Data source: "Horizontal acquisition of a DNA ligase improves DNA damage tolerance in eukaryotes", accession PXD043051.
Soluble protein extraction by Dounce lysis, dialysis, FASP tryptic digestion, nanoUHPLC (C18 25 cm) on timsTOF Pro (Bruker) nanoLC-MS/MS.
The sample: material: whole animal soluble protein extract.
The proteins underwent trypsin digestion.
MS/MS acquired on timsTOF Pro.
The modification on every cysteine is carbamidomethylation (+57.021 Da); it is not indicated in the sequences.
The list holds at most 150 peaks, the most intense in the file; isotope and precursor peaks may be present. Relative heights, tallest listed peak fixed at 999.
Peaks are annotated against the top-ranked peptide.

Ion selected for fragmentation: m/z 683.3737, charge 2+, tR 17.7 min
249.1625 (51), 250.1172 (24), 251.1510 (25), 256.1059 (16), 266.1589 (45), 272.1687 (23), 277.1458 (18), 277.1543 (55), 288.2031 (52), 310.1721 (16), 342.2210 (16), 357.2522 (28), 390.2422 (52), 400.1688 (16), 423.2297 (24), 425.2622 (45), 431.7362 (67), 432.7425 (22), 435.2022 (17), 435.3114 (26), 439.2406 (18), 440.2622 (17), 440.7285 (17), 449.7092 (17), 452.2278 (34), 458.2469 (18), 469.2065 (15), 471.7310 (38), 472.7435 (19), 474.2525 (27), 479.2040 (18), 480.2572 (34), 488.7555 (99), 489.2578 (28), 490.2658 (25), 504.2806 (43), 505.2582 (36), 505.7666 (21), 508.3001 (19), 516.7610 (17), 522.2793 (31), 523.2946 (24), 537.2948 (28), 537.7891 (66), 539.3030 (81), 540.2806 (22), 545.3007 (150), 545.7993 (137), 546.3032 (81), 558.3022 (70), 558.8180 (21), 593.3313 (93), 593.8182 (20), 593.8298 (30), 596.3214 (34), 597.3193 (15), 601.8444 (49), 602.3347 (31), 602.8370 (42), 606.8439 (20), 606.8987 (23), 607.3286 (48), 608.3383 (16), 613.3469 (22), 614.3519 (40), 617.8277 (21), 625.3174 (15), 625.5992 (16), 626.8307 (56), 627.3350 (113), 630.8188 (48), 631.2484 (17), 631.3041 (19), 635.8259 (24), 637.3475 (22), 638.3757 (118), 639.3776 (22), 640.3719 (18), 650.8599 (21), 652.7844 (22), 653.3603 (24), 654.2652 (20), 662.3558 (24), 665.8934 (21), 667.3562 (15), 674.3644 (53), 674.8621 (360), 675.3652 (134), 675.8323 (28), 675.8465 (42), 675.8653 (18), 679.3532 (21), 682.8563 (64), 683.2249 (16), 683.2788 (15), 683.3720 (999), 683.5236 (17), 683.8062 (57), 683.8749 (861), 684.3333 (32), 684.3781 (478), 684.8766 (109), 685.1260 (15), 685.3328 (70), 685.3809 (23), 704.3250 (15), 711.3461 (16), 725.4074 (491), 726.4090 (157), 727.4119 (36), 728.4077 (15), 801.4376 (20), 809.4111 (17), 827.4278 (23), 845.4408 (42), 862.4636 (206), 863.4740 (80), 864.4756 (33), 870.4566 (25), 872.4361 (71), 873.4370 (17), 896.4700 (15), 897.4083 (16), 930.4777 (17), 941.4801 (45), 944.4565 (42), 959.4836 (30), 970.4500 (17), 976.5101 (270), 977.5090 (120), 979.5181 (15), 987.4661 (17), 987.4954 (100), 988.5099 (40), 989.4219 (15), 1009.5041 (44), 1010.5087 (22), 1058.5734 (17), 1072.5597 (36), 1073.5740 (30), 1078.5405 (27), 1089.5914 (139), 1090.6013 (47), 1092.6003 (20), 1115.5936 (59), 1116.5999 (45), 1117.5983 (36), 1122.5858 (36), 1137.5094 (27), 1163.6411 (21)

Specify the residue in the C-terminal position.
Arginine, written R.

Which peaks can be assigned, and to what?
288.2031	y2
425.2622	y3
539.3030	y4
638.3757	y5
725.4074	y6
862.4636	y7
431.7362	y7^2
976.5101	y8
488.7555	y8^2
1089.5914	y9
545.3007	y9^2
601.8444	y10^2
277.1543	b2
390.2422	b3
504.2806	b4
827.4278	b7
941.4801	b8
1078.5405	b9
596.3214	b10^2
522.2793	y4-17
845.4408	y7-17
423.2297	y7-17^2
959.4836	y8-17
1072.5597	y9-17
593.3313	y10-17^2
711.3461	b6-17
249.1625	a2
674.3644	prec-18^2
674.8621	prec-17^2
683.3720	prec^2
251.1510	int(HL)
452.2278	int(INHS)
489.2578	y8^2 13C
545.7993	y9^2 13C
546.3032	y9^2 13C2
593.8298	y10-17^2 13C
639.3776	y5 13C
675.3652	prec-17^2 13C
675.8653	prec-17^2 13C2
683.8749	prec^2 13C
684.3781	prec^2 13C2
684.8766	prec^2 13C3
726.4090	y6 13C
727.4119	y6 13C2
863.4740	y7 13C
864.4756	y7 13C2
977.5090	y8 13C
1090.6013	y9 13C

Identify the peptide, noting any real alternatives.
YIINHSVNHLR
Assignment confidence: fairly high, 90%
Next best: YILNHSVNHLR [very low, 10%]